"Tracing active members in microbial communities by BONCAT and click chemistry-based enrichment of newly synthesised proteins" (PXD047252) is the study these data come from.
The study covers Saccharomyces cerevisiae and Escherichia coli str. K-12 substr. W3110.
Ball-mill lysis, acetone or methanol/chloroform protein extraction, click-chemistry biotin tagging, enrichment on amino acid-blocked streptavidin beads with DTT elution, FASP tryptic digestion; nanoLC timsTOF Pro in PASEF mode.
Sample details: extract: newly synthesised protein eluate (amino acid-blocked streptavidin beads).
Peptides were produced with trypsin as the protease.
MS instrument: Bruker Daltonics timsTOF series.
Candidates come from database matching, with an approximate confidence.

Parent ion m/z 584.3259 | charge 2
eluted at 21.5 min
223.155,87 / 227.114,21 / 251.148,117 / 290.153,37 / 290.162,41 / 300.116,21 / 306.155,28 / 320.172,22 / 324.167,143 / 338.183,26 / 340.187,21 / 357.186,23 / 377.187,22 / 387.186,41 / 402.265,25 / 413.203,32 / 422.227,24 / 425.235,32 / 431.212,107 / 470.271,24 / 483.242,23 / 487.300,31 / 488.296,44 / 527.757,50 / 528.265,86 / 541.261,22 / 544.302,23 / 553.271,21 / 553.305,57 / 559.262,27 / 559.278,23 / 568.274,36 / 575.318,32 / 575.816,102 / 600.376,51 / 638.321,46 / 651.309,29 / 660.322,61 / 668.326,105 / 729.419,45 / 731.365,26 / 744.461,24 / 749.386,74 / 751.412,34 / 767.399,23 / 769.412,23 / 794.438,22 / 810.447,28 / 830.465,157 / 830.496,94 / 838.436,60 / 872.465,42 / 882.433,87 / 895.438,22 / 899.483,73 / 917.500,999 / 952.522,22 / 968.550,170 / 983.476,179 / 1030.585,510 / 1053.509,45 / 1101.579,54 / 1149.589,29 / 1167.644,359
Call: HLSTEIIQAR
Reliability: 0.99
Mods: none
Molecular formula: C50H86N16O16
Monoisotopic mass: 1166.6408 Da
Share of listed intensity explained: 57%
Bonds covered: 7 of 9
Organism: Escherichia coli
Order not shown by the fragments: Q8-R10
Fragment ions:
223.155,87 a2 / 227.114,21 unassigned / 251.148,117 b2 / 290.153,37 unassigned / 290.162,41 unassigned / 300.116,21 unassigned / 306.155,28 unassigned / 320.172,22 b3-18 / 324.167,143 unassigned / 338.183,26 b3 / 340.187,21 unassigned / 357.186,23 y3-17 / 377.187,22 unassigned / 387.186,41 unassigned / 402.265,25 unassigned / 413.203,32 unassigned / 422.227,24 unassigned / 425.235,32 unassigned / 431.212,107 internal LSTE / 470.271,24 y4-17 / 483.242,23 unassigned / 487.300,31 y4 / 488.296,44 unassigned / 527.757,50 unassigned / 528.265,86 unassigned / 541.261,22 unassigned / 544.302,23 unassigned / 553.271,21 unassigned / 553.305,57 unassigned / 559.262,27 unassigned / 559.278,23 unassigned / 568.274,36 b5 / 575.318,32 precursor-18^2 / 575.816,102 precursor-17^2 / 600.376,51 y5 / 638.321,46 unassigned / 651.309,29 unassigned / 660.322,61 unassigned / 668.326,105 unassigned / 729.419,45 y6 / 731.365,26 unassigned / 744.461,24 unassigned / 749.386,74 unassigned / 751.412,34 unassigned / 767.399,23 unassigned / 769.412,23 unassigned / 794.438,22 b7 / 810.447,28 unassigned / 830.465,157 y7 / 830.496,94 unassigned / 838.436,60 unassigned / 872.465,42 unassigned / 882.433,87 unassigned / 895.438,22 unassigned / 899.483,73 y8-18 / 917.500,999 y8 / 952.522,22 unassigned / 968.550,170 unassigned / 983.476,179 unassigned / 1030.585,510 y9 / 1053.509,45 unassigned / 1101.579,54 unassigned / 1149.589,29 unassigned / 1167.644,359 precursor
Another precursor seems to contribute: TVHSLTQALAK, charge 2, m/z 584.84; its peaks: 744.461 -> y7; 767.399 -> b7; 838.436 -> b8; 968.550 -> y9